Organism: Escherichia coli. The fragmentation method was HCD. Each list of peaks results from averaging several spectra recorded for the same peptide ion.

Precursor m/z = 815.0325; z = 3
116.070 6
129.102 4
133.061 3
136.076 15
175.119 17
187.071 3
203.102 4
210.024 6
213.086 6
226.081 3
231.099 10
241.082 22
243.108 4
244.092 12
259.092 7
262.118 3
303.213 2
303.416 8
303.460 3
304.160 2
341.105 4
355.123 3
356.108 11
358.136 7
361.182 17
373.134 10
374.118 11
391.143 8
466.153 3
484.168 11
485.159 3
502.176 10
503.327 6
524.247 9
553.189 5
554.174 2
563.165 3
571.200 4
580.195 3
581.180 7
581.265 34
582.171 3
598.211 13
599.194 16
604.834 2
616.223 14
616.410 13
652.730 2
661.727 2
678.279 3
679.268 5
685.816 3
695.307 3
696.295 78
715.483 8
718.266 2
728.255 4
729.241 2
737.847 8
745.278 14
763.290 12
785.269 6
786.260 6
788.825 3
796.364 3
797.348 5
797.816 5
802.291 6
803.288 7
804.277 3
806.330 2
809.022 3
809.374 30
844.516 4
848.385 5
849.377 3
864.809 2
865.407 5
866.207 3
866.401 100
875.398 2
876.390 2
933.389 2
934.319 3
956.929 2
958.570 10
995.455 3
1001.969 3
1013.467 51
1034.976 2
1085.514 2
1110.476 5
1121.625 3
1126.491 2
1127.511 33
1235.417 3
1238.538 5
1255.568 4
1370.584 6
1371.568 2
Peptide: MDGHTDNYGEDSYNEVLSLKR (prob. 0.99)
PTMs: none | Formula: C102H155N29O39S | Backbone bonds with an ion: 11 of 20 | Residues whose order the peaks leave open: M1-H4, T5-Y8, G9-D11, S18-L19
Ions assigned: imm Y = 136.076, y1 = 175.119, y2 = 303.213, y4 = 503.327, y10²⁺ = 604.834, y5 = 616.410, b12-H2O²⁺ = 652.730, b12²⁺ = 661.727, y6 = 715.483, prec-H2O³⁺ = 809.022, y7 = 844.516, b15²⁺ = 864.809, b8 = 934.319, y8 = 958.570, y17²⁺ = 1001.969, y9 = 1121.625, b20-NH3²⁺ = 1126.491, b11 = 1235.417